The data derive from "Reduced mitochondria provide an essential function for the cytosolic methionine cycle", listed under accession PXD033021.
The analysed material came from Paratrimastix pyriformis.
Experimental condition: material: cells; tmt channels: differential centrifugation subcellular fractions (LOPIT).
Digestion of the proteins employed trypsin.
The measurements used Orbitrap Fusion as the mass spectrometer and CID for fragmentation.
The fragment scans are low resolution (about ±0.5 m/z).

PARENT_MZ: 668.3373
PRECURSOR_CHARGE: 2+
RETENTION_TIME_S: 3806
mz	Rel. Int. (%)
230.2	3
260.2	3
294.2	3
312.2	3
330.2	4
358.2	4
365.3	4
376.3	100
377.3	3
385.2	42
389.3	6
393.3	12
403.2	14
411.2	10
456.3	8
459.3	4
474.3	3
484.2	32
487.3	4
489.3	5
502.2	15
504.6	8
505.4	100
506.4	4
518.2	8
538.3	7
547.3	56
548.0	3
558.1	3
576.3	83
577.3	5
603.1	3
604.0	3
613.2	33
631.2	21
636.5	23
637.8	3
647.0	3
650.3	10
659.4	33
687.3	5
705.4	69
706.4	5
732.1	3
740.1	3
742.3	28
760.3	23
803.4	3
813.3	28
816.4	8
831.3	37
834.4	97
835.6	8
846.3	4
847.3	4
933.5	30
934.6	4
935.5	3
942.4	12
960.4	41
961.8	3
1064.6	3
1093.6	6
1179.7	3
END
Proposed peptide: ELC[+57.0215]VEEAEK[+229.1629] (99%)
Formula: C53[13C]4H95N12[15N]O21S
Error: +0.7 ppm
Intensity explained: 85%
Bond coverage: 8 of 8
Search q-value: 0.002
Protein's organism: Paratrimastix pyriformis
Neutral mass: 1334.660 Da
Order taken from the database: none
Matched peaks:
  358.2 y1-H2O
  376.3 y1
  377.3 y1 isotope
  385.2 b3-H2O
  403.2 b3
  474.3 a4
  484.2 b4-H2O
  487.3 y2-H2O
  502.2 b4
  505.4 y2
  506.4 y2 isotope
  547.3 y7++
  576.3 y3
  577.3 y3 isotope
  604.0 y8++
  613.2 b5-H2O
  631.2 b5
  659.4 parent-H2O++
  705.4 y4
  706.4 y4 isotope
  742.3 b6-H2O
  760.3 b6
  803.4 a7
  813.3 b7-H2O
  816.4 y5-H2O
  831.3 b7
  834.4 y5
  933.5 y6
  934.6 y6 isotope
  942.4 b8-H2O
  960.4 b8
  1093.6 y7